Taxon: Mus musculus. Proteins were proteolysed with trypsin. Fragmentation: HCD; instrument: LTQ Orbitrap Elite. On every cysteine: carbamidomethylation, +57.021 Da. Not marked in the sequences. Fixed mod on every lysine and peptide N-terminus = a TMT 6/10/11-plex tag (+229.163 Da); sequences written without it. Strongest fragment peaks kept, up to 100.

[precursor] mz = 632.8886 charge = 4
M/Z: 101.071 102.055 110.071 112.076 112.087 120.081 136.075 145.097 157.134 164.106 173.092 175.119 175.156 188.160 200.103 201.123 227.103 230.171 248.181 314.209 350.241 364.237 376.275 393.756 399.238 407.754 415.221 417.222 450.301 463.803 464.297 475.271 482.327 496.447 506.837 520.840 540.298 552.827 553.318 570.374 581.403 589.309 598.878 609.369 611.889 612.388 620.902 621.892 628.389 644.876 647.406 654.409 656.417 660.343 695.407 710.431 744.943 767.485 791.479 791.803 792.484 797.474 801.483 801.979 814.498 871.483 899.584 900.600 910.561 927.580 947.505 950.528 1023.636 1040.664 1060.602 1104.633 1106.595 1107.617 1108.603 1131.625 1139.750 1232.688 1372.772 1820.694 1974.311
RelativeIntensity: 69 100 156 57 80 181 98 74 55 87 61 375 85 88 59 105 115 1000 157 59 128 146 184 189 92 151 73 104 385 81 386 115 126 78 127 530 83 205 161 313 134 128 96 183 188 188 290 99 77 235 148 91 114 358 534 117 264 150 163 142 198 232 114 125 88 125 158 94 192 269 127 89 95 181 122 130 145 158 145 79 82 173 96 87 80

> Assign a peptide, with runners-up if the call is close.
IRVESLLVTAISKASAQQR [confident]

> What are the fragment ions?
230.171 whole tag, 695.407 y11++, 520.840 b7++, 464.297 b6++, 175.119 y1, 660.343 y6, 570.374 b8++, 620.902 b9++, 927.580 b6, 744.943 y12++, 644.876 y10++, 797.474 b5-NH3, 552.827 y8++, 792.484 y13-H2O++, 910.561 b6-NH3, 612.388 b9-NH3++, 611.889 b9-H2O++, 609.369 y9++, 1040.664 b7, 899.584 a6, 407.754 b5++, 647.406 b14+++, 364.237 b4++, 581.403 b3-NH3, 1104.633 y8, 589.309 y5, 482.327 b2-NH3, 801.979 y13++ iso1, 710.431 b4-NH3, 656.417 b10++, 801.483 y13++, 201.123 SL internal, 102.055 immonium E, 1372.772 y11-NH3, 1023.636 b7-NH3, 399.238 b5-NH3++, 814.498 b5, 1139.750 b8, 112.087 immonium R-NH3, 628.389 parent-H2O++++, 145.097 TA-CO internal, 101.071 immonium Q, 173.092 TA internal, 314.209 SLL internal, 200.103 AQ internal